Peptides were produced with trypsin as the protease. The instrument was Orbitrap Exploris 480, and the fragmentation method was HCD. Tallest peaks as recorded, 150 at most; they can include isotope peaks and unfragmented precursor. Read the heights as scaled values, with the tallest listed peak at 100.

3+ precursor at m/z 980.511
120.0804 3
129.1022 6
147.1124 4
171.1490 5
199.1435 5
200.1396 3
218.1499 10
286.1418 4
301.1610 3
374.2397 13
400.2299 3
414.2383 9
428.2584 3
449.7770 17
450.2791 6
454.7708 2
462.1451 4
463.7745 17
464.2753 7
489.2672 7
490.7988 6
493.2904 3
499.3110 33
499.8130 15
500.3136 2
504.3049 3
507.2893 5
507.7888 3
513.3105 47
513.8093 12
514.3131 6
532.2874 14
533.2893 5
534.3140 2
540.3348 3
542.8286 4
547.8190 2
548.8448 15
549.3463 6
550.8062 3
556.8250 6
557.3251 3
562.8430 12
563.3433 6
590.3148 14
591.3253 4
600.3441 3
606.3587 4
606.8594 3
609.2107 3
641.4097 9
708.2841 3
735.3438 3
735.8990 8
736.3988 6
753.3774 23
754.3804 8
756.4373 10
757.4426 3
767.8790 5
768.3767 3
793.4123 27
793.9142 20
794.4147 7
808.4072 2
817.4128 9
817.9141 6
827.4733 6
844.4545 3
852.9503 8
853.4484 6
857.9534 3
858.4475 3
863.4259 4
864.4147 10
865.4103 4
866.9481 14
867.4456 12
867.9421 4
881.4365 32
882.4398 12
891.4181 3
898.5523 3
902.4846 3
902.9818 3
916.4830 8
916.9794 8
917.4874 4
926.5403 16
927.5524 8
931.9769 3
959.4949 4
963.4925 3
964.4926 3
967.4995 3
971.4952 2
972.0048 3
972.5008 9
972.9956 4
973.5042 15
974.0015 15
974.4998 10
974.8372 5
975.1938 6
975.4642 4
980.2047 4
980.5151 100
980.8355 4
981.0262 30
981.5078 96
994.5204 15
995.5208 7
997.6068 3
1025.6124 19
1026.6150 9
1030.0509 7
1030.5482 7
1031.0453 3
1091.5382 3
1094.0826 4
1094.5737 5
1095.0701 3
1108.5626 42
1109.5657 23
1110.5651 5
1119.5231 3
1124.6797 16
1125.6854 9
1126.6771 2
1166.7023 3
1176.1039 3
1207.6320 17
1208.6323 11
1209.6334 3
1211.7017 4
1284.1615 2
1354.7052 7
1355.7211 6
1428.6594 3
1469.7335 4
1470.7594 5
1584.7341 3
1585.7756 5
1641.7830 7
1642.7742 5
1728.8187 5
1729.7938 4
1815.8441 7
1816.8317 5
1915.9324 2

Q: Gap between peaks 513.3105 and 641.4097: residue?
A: Gap of 128.0992 observed, consistent with residue mass 128.0950 for lysine (K).

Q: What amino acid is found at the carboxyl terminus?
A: Lysine, symbol K.

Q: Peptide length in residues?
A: 28 residues long.

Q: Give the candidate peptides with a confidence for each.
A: SGRVLKDAVVVSSGDDFVNIQYTDGVAK
ID confidence: 0.99

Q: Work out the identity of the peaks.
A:
- 147.1124: y1
- 218.1499: y2
- 374.2397: y4
- 489.2672: y5
- 590.3148: y6
- 753.3774: y7
- 881.4365: y8
- 994.5204: y9
- 1108.5626: y10
- 1207.6320: y11
- 1354.7052: y12
- 1469.7335: y13
- 1641.7830: y15
- 1728.8187: y16
- 1815.8441: y17
- 301.1610: b3
- 400.2299: b4
- 513.3105: b5
- 641.4097: b6
- 756.4373: b7
- 827.4733: b8
- 414.2383: b8^2
- 926.5403: b9
- 463.7745: b9^2
- 1025.6124: b10
- 1124.6797: b11
- 562.8430: b11^2
- 1211.7017: b12
- 606.3587: b12^2
- 735.8990: b15^2
- 793.4123: b16^2
- 866.9481: b17^2
- 916.4830: b18^2
- 973.5042: b19^2
- 1030.0509: b20^2
- 1094.0826: b21^2
- 129.1022: y1-H2O
- 200.1396: y2-H2O
- 863.4259: y8-H2O
- 864.4147: y8-NH3
- 1091.5382: y10-NH3
- 454.7708: b9-H2O^2
- 504.3049: b10-H2O^2
- 898.5523: a9
- 980.5151: p^3
- 171.1490: internal-VV-CO
- 199.1435: internal-VV
- 286.1418: internal-DAV
- 120.0804: immonium F
- 464.2753: b9^2 iso1
- 514.3131: b5 iso1
- 563.3433: b11^2 iso1
- 606.8594: b12^2 iso1
- 736.3988: b15^2 iso1
- 754.3804: y7 iso1
- 757.4426: b7 iso1
- 793.9142: b16^2 iso1
- 794.4147: b16^2 iso2
- 865.4103: y8-NH3 iso1
- 867.4456: b17^2 iso1
- 867.9421: b17^2 iso2
- 882.4398: y8 iso1
- 916.9794: b18^2 iso1
- 917.4874: b18^2 iso2
- 974.0015: b19^2 iso1
- 974.4998: b19^2 iso2
- 995.5208: y9 iso1
- 1026.6150: b10 iso1
- 1030.5482: b20^2 iso1
- 1031.0453: b20^2 iso2
- 1109.5657: y10 iso1
- 1110.5651: y10 iso2
- 1125.6854: b11 iso1
- 1208.6323: y11 iso1
- 1209.6334: y11 iso2
- 1642.7742: y15 iso1

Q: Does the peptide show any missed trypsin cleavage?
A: The number of missed sites is 2: after R3 and K6.

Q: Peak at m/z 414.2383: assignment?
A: Identity of m/z 414.2383: b8^2 - the first 8 residues (SGRVLKDA), charge 2+.